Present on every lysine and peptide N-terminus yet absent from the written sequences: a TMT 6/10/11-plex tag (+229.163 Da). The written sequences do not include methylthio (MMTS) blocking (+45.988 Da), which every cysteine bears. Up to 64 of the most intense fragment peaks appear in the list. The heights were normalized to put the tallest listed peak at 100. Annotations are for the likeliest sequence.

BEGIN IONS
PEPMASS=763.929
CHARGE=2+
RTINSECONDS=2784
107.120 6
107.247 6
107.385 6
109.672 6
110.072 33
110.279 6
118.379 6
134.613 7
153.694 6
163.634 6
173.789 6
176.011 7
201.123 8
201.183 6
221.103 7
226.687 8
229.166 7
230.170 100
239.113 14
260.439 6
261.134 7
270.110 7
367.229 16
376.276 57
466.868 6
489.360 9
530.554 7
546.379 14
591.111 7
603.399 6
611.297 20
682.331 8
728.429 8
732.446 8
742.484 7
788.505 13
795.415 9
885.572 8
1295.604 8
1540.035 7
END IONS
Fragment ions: 376.276 is y1; 489.360 is y2; 603.399 is y3; 732.446 is y4; 367.229 is b1; 611.297 is b3; 682.331 is b4; 795.415 is b5; 110.072 is immonium H; 230.170 is intact tag
Sequence: HEDALENLK (prob. 90%)
Mods: only the fixed ones
Intensity explained: 55%
Bonds covered: 7 of 8
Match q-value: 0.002
Neutral mass: 1525.843 Da
Residues the ladder does not order: E2-D3

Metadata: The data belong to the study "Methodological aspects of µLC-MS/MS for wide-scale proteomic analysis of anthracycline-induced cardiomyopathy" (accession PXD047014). The sample was obtained from Oryctolagus cuniculus. LV myocardium lysed in SDC/urea, TCEP/MMTS, acetone precipitation, Lys-C/trypsin digestion, TMT 10-plex labelling and pooling, high-pH reversed-phase fractionation, microflow (HALO C18, 1 mm) or nanoflow LC on Q Exactive Plus, positive mode MS2. The sample: strain: New Zealand White; material: left ventricular myocardium; tmt channels: daunorubicin-treated and saline control, 3 animals each. The digestion used trypsin. These are HCD spectra.